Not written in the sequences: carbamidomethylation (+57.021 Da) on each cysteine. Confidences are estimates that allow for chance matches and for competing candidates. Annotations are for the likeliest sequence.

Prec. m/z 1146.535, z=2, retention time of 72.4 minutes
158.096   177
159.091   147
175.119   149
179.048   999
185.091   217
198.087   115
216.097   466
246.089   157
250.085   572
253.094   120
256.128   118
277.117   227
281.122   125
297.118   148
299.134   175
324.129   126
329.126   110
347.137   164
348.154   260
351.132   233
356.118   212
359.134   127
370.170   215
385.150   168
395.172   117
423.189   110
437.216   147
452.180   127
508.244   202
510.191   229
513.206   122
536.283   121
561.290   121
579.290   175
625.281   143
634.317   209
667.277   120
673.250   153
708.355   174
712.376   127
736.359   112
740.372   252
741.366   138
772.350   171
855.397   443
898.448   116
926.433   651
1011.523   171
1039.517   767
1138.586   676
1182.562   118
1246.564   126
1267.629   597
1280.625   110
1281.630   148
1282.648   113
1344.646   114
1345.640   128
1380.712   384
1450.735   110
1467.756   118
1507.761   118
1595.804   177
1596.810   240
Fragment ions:
  179.048 y1
  198.087 internal NT-18
  216.097 internal NT
  246.089 internal MN
  250.085 y2
  253.094 internal HD
  277.117 b2
  324.129 internal AHD
  329.126 internal MNT-18
  347.137 internal MNT
  348.154 b3
  351.132 y3
  437.216 internal HDAL
  452.180 y4
  634.317 b12^2+
  712.376 a7
  740.372 b7
  855.397 b8
  926.433 b9
  1011.523 a10
  1039.517 b10
  1138.586 b11
  1267.629 b12
  1380.712 b13
  1467.756 b14
  1595.804 b16
  1596.810 b16 iso1
Best match: FEALAAHDALVELSGAMNTTAC - very high, 99%
Modified residues: only the fixed ones
Molecular formula: C97H154N26O34S2
Calculated mass: 2291.0562 Da
Explained intensity: 62%
Peptide ends: one end was not made by the enzyme
Stretches of unproven order: F1-E2, L4-H7, G15-A16, M17-N18

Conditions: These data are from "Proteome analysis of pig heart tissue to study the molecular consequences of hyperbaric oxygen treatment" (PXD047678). The material is from Sus scrofa domesticus. Peptides were produced with trypsin as the protease. The instrument in this experiment was Q Exactive; ions were fragmented by HCD.